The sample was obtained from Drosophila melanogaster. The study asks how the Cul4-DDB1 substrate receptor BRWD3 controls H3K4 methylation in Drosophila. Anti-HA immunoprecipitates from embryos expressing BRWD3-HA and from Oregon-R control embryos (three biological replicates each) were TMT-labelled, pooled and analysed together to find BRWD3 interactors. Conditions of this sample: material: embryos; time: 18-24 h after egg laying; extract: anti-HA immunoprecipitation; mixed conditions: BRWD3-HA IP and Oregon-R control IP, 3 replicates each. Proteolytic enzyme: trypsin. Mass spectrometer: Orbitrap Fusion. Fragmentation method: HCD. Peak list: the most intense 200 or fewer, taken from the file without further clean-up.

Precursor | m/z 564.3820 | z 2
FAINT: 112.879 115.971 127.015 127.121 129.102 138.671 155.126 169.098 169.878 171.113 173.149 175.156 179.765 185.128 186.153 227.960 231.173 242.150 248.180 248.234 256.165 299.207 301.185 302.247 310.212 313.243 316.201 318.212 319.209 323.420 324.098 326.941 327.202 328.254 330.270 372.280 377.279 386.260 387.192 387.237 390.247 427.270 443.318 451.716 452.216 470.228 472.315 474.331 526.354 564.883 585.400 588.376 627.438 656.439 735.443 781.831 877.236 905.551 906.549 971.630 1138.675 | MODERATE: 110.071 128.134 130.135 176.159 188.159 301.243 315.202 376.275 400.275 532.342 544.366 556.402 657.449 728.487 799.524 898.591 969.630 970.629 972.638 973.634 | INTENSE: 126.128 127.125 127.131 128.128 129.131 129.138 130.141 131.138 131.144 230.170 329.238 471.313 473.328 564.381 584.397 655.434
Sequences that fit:
1) (+229.16)-VAALAPK(+229.16)	0.99
Intensity explained: 87%
Cleavages seen: 6 of 6
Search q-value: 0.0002
Source protein: Clathrin heavy chain (Chc, P29742)
Measured neutral mass: 1126.749 Da
What each peak is: 126.128 (reporter ion), 127.121 (reporter ion), 127.125 (reporter ion), 127.131 (reporter ion), 128.128 (reporter ion), 128.134 (reporter ion), 129.131 (reporter ion), 129.138 (reporter ion), 130.135 (reporter ion), 130.141 (reporter ion), 131.138 (reporter ion), 131.144 (reporter ion), 169.098 (int AP), 185.128 (int AL), 230.170 (whole tag), 231.173 (whole tag isotope), 256.165 (int AAL), 301.243 (a1), 302.247 (a1 isotope), 327.202 (int AALA), 329.238 (b1), 372.280 (a2), 376.275 (y1), 377.279 (y1 isotope), 400.275 (b2), 443.318 (a3), 471.313 (b3), 472.315 (b3 isotope), 473.328 (y2), 474.331 (y2 isotope), 526.354 (y3-H2O), 544.366 (y3), 556.402 (a4), 564.381 (precursor++), 564.883 (precursor++ isotope), 584.397 (b4), 585.400 (b4 isotope), 627.438 (a5), 655.434 (b5), 656.439 (b5 isotope), 657.449 (y4), 728.487 (y5), 799.524 (y6)